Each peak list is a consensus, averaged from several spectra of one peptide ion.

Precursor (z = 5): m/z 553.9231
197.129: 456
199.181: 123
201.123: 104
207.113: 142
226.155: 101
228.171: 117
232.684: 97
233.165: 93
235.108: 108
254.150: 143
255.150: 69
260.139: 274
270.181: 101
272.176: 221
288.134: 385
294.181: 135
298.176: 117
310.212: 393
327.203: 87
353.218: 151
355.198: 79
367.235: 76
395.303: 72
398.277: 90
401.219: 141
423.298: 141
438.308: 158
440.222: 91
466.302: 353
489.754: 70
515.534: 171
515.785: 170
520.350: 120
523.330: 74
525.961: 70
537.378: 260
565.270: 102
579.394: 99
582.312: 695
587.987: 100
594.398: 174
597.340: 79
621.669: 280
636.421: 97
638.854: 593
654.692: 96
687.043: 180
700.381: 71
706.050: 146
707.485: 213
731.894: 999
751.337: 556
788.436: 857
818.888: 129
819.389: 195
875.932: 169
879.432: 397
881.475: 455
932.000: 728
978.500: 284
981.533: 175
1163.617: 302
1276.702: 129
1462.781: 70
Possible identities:
1) VKPVLLGPVTWLWLGKVKGEQFDR [near certain]
Matched intensity: 78%
Source protein: 5-methyltetrahydropteroyltriglutamate--homocysteine methyltransferase (metE, P25665)
Location: 157-180
Order taken from the database: V1-K2, P3-L5, G15-K16, G19-E20, Q21-R24
Assignments:
197.129,internal-PV
201.123,internal-VT
226.155,internal-KP
228.171,b2+
254.150,internal-GPV
260.139,internal-TW-CO
288.134,internal-TW
298.176,internal-PVT
310.212,internal-PVL
355.198,internal-GPVT
367.235,internal-LGPV
398.277,internal-LGKV
401.219,internal-TWL
423.298,internal-PVLL
438.308,internal-KPVL
440.222,y7++
489.754,y8++
520.350,b5-NH3+
525.961,y13+++
537.378,b5+
565.270,y4+
582.312,y10++
587.987,y14+++
597.340,internal-PVTWL
621.669,y15+++
638.854,y11++
654.692,y16+++
687.043,y17+++
706.050,y18+++
707.485,b7+
731.894,y12++
751.337,y6+
788.436,y13++
879.432,y7+
881.475,y14++
932.000,y15++
978.500,y8+
981.533,y16++
1163.617,y10+
1276.702,y11+
1462.781,y12+

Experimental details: Species of origin: Escherichia coli. Fragmented using HCD.